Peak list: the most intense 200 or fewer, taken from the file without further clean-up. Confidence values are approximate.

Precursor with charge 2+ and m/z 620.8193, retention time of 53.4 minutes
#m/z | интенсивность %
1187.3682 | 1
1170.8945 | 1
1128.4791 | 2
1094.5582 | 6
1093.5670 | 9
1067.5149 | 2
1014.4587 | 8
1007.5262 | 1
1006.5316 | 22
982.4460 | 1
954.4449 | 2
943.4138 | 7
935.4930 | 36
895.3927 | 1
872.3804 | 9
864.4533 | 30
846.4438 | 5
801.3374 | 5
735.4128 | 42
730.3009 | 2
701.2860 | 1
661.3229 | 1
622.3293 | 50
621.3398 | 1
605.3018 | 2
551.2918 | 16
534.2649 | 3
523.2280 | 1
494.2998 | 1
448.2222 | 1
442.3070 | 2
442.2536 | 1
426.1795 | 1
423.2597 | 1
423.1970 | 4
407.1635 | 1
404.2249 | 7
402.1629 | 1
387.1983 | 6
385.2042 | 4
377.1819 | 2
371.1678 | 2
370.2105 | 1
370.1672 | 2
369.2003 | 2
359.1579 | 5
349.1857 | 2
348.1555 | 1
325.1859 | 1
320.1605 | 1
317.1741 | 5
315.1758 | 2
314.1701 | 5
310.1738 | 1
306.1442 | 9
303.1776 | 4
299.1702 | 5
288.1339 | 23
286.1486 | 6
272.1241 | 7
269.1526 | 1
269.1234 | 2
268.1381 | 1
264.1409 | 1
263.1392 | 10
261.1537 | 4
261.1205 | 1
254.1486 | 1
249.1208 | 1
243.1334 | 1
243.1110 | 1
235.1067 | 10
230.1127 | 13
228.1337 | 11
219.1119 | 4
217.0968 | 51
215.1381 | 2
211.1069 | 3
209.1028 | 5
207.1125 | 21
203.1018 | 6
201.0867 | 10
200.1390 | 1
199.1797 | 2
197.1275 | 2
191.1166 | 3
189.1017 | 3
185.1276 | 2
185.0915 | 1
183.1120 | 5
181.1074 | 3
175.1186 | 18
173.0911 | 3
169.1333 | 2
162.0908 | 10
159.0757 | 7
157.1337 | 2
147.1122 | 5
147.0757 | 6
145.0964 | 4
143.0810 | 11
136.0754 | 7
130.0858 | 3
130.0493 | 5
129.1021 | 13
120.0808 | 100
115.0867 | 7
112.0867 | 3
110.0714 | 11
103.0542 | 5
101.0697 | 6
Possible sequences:
* FSAAEIAFTQR (0.99)
Cleavages seen: 9 of 10
From protein: Uncharacterized protein (HMPREF9195_00429, A0AA87NTM1)
Precursor neutral mass: 1239.624 Da
Order not fixed by the main ion series: I6-A7
Marked peaks:
- 120.0808: imm. F
- 217.0968: b2-H2O
- 735.4128: y6
- 935.4930: y8
- 864.4533: y7
- 288.1339: b3-H2O
- 1006.5316: y9
- 207.1125: a2
- 175.1186: y1
- 551.2918: y4
- 230.1127: internal-TQ
- 143.0810: internal-AA
- 235.1067: b2
- 201.0867: internal-AE
- 1093.5670: y10
- 306.1442: b3
- 159.0757: internal-SA
- 272.1241: internal-AAE
- 115.0867: internal-AA-CO
- 404.2249: y3
- 387.1983: y3-NH3
- 286.1486: y2-NH3
- 101.0697: imm. Q
- 359.1579: internal-SAAE
- 846.4438: y7-H2O
- 314.1701: internal-AEI
- 303.1776: y2
- 385.2042: internal-AAEI
- 219.1119: internal-AF
- 534.2649: y4-NH3
- 112.0867: imm. R-NH3
- 173.0911: internal-AE-CO
- 191.1166: internal-AF-CO
- 185.1276: internal-IA
- 157.1337: internal-IA-CO
- 215.1381: internal-EI-CO
- 377.1819: b4
- 605.3018: y5-NH3
- 315.1758: internal-AEI M+1
- 349.1857: a4
- 249.1208: internal-FT
- 320.1605: internal-AFT
- 243.1334: internal-EI
- 1007.5262: y9 M+1

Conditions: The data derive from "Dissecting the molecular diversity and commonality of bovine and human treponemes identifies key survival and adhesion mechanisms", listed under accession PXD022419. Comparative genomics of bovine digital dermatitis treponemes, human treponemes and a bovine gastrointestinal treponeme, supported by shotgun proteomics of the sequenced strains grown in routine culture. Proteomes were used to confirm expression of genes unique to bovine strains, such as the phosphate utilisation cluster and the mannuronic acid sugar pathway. Experimental condition: material: cell pellet. Peptides were produced with trypsin as the protease. The data come from Q Exactive.